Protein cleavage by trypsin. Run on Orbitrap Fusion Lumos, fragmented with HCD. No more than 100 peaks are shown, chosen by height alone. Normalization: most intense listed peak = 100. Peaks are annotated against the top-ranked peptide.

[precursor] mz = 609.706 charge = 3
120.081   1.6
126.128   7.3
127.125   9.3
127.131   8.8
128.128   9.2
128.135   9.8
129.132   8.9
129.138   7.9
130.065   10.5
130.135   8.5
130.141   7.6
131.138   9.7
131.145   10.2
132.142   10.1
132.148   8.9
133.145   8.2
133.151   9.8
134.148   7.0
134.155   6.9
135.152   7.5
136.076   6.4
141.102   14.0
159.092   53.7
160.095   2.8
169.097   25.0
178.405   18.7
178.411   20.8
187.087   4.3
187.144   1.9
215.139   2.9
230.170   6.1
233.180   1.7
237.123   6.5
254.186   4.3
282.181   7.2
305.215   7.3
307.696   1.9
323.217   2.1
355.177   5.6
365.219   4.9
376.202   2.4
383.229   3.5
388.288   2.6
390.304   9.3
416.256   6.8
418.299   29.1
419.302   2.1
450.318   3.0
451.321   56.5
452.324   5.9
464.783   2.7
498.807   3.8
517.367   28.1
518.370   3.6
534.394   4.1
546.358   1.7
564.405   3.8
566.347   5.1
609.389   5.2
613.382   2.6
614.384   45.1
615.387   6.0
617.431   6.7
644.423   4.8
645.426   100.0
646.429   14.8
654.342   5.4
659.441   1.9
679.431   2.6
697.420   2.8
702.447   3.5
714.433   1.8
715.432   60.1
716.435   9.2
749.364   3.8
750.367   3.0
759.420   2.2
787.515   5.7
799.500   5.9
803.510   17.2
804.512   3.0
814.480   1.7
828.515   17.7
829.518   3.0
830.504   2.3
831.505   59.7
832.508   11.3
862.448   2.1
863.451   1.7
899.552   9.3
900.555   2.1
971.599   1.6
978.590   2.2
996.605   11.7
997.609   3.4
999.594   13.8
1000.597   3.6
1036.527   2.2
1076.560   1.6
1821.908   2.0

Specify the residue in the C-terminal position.
K, lysine.

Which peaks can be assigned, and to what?
b3 (645.426) | y3 (715.432) | b4 (831.505) | y1 (451.321) | immonium W (159.092) | y2 (614.384) | b1 (418.299) | b2 (517.367) | internal-PA (169.097) | y4 (828.515) | a4 (803.510) | b3 isotope (646.429) | internal-PA-28 (141.102) | b6 (999.594) | y6 (996.605) | b4 isotope (832.508) | reporter ion (131.145) | reporter ion (132.142) | reporter ion (128.135) | reporter ion (133.151) | reporter ion (131.138) | y5 (899.552) | reporter ion (127.125) | a1 (390.304) | reporter ion (128.128) | y3 isotope (716.435) | reporter ion (129.132) | reporter ion (132.148) | reporter ion (127.131) | reporter ion (130.135) | reporter ion (133.145) | reporter ion (129.138) | reporter ion (130.141) | reporter ion (135.152) | intact tag (305.215) | reporter ion (126.128) | internal-PAI (282.181) | reporter ion (134.148) | reporter ion (134.155) | a3 (617.431) | immonium Y (136.076) | y2 isotope (615.387) | y1 isotope (452.324) | internal-WPA (355.177) | y6^2+ (498.807) | b2 isotope (518.370) | b6 isotope (1000.597) | internal-PAIT (383.229) | y6 isotope (997.609) | a4 isotope (804.512) | y4 isotope (829.518) | internal-IT (215.139) | immonium W isotope (160.095) | y3-18 (697.420) | y6-18 (978.590) | y5 isotope (900.555) | b1 isotope (419.302) | y2^2+ (307.696) | internal-IT-28 (187.144) | b4-17 (814.480) | a6 (971.599)

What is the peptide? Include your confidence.
1. [TMTpro]-IVQWPAITYK[TMTpro], probability 0.99

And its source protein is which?
Lysine-specific demethylase 3A (KDM3A, Q9Y4C1), residues 108 to 117.